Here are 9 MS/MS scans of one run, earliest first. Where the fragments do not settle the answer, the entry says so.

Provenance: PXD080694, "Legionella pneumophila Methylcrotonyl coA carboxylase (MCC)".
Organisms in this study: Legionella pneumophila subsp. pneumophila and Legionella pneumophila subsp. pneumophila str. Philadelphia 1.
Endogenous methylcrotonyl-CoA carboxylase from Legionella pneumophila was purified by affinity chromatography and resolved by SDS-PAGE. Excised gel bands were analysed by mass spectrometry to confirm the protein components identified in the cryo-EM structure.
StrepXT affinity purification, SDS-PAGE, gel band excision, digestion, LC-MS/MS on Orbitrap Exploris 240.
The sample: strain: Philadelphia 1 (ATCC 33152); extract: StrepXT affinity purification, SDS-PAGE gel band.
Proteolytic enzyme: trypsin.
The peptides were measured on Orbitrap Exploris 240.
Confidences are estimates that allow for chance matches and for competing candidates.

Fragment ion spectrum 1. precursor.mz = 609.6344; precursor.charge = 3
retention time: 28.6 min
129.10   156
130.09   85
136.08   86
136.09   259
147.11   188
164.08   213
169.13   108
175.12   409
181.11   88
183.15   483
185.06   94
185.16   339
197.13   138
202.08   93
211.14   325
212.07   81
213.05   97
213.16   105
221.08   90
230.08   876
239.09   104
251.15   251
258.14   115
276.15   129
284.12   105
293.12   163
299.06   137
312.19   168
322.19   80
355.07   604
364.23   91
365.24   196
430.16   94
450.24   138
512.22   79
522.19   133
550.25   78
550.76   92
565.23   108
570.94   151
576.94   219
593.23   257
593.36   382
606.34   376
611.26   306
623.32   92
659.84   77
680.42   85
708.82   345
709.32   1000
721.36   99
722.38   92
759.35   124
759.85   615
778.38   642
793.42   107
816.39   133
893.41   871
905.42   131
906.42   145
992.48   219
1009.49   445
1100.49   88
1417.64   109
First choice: VPLTPGYH[Carbamidomethyl]GVEQSEEK
Posterior probability: 0.35
Assignments: 129.10 y1-H2O+, 130.09 y1-NH3+, 136.08 imm Y, 147.11 y1+, 169.13 a2+, 197.13 b2+, 258.14 y2-H2O+, 276.15 y2+, 550.25 y9++, 550.76 y9++ M+1, 708.82 y12++, 759.35 y13++, 905.42 y8+, 906.42 y8+ M+1

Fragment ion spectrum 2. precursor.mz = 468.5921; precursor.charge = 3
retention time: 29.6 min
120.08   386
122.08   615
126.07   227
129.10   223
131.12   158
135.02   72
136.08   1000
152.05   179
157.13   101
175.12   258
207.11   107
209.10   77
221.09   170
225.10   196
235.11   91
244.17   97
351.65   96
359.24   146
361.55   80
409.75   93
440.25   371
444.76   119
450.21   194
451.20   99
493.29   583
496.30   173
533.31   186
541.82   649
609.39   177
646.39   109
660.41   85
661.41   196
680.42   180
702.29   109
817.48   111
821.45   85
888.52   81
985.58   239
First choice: YGTPPGK[Carbamidomethyl]ISSALR
Posterior probability: 0.75
Assignments: 136.08 imm Y, 175.12 y1+, 221.09 b2+, 359.24 y3+, 361.55 y10+++, 444.76 y8++, 493.29 y9++, 533.31 y5+, 541.82 y10++, 646.39 y6+, 888.52 y8+, 985.58 y9+

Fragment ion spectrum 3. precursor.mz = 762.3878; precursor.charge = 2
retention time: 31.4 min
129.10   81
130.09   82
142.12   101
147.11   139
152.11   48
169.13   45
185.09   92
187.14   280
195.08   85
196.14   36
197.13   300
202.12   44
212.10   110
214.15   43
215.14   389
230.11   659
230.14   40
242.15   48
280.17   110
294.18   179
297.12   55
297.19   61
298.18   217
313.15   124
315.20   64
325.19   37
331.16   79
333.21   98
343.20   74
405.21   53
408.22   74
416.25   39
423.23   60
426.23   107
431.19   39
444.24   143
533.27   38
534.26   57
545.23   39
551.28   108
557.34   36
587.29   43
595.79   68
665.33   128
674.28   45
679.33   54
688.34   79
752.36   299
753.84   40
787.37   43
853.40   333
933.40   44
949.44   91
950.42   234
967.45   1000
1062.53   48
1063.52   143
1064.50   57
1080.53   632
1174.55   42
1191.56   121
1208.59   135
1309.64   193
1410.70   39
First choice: unassigned

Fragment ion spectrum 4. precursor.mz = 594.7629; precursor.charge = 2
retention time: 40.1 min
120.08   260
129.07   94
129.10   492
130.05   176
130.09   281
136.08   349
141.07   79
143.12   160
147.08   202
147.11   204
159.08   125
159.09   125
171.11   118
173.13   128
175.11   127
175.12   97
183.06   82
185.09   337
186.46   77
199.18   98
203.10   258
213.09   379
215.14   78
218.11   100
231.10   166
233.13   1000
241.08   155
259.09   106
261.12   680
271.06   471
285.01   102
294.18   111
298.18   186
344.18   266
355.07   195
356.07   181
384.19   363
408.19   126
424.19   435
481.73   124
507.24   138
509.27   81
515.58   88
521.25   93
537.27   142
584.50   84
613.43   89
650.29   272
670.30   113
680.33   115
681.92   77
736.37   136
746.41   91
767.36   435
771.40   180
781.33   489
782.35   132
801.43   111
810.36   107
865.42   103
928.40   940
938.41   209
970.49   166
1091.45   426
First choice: PYFMEMNTR
Posterior probability: 0.99
Assignments: 120.08 imm F, 136.08 imm Y, 175.12 y1+, 233.13 a2+, 261.12 b2+, 408.19 b3+, 521.25 y4+, 650.29 y5+, 781.33 y6+, 928.40 y7+, 1091.45 y8+

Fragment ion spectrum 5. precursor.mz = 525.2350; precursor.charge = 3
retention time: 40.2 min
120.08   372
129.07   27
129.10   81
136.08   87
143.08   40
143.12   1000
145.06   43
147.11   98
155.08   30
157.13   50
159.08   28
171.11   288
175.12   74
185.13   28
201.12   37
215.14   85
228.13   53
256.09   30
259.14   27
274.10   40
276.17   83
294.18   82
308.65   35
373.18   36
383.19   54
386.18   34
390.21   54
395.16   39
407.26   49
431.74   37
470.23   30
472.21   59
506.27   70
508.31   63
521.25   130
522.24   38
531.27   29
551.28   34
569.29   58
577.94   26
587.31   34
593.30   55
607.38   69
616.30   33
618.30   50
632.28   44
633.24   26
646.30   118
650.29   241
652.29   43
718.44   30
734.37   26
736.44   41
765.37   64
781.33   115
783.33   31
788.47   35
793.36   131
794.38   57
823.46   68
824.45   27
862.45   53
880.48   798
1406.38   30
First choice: N[Deamidated]NRPYFMEMNTR
Posterior probability: 0.75
Next best: NN[Deamidated]RPYFMEMNTR (confidence 0.25)
The doubt is over which residue is modified.
Assignments (top candidate): 120.08 imm F, 136.08 imm Y, 175.12 y1+, 259.14 y2-NH3+, 276.17 y2+, 386.18 b3+, 390.21 y3+, 521.25 y4+, 531.27 internal-NRPY, 618.30 a5+, 632.28 y5-H2O+, 646.30 b5+, 650.29 y5+, 765.37 a6+, 781.33 y6+, 793.36 b6+

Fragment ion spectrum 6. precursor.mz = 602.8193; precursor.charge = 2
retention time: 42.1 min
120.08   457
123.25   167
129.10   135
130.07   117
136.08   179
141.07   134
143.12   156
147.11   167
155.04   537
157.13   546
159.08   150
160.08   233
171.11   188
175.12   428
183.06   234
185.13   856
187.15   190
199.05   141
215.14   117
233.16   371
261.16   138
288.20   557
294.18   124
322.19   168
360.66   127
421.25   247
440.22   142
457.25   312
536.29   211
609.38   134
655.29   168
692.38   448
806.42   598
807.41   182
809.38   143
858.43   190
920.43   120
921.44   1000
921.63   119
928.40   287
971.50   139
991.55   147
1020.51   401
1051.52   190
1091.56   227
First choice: LAVN[Deamidated]NGVDVFR
Posterior probability: 0.55
Next best: LAVNN[Deamidated]GVDVFR (confidence 0.45)
The doubt is over which residue is modified.
Assignments (top candidate): 120.08 imm F, 143.12 internal-AV-CO, 157.13 a2+, 171.11 internal-AV, 175.12 y1+, 185.13 b2+, 322.19 y2+, 421.25 y3+, 536.29 y4+, 692.38 y6+, 806.42 y7+, 921.44 y8+, 1020.51 y9+, 1091.56 y10+

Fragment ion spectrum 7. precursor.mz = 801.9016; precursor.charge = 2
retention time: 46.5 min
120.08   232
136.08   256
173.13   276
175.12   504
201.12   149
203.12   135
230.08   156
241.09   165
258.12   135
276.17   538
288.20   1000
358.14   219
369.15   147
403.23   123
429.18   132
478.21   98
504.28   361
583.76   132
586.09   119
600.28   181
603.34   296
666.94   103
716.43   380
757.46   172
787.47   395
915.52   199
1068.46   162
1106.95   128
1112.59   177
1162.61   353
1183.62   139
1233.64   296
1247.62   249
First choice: NN[Deamidated]QANMQALITDLR
Posterior probability: 0.65
Next best: N[Deamidated]NQANMQALITDLR (confidence 0.35)
The doubt is over which residue is modified.
Assignments (top candidate): 175.12 y1+, 230.08 b2+, 288.20 y2+, 358.14 b3+, 403.23 y3+, 429.18 b4+, 504.28 y4+

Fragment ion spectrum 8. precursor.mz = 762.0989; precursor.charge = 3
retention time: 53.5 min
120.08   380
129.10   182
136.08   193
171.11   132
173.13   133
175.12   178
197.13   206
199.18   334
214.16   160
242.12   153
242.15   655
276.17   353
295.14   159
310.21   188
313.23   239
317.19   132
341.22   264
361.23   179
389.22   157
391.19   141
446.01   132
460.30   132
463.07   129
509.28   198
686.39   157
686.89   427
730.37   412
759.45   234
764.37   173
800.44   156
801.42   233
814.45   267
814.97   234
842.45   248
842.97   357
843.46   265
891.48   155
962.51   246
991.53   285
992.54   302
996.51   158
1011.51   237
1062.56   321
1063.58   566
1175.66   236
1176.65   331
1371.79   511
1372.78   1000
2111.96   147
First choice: AGIVFIGPSAPVIATMGSK[Carbamidomethyl]IAAR
Posterior probability: 0.35
Assignments: 120.08 imm F, 175.12 y1+, 214.16 a3+, 242.15 b3+, 310.21 internal-PVI, 313.23 a4+, 317.19 y3+, 341.22 b4+, 686.39 y13++, 759.45 y7+, 842.45 y17++, 991.53 y9+, 992.54 b11-H2O+, 1062.56 y10+, 1175.66 y11+, 1371.79 y13+

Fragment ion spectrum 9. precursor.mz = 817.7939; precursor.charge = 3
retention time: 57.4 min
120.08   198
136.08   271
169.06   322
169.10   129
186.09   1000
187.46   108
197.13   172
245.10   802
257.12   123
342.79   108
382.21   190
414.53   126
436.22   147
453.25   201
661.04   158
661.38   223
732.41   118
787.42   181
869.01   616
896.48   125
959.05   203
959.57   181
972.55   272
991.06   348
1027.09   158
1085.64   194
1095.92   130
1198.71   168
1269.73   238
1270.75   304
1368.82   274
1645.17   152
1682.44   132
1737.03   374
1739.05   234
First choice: GQLTAPM[Oxidation]PATVVAILK[Carbamidomethyl]NIGEQVK
Posterior probability: 0.35
Next best: GQLTAP[Oxidation]MPATVVAILK[Carbamidomethyl]NIGEQVK (confidence 0.05)
The doubt is over which residue is modified.
Assignments (top candidate): 169.06 b2-NH3+, 169.10 internal-AP, 186.09 b2+, 245.10 internal-PM[Oxidation], 382.21 b4-H2O+, 453.25 b5-H2O+, 787.42 y7+, 869.01 y16++, 972.55 y8+, 991.06 y18++, 1085.64 y9+, 1198.71 y10+, 1368.82 y12+, 1737.03 y16+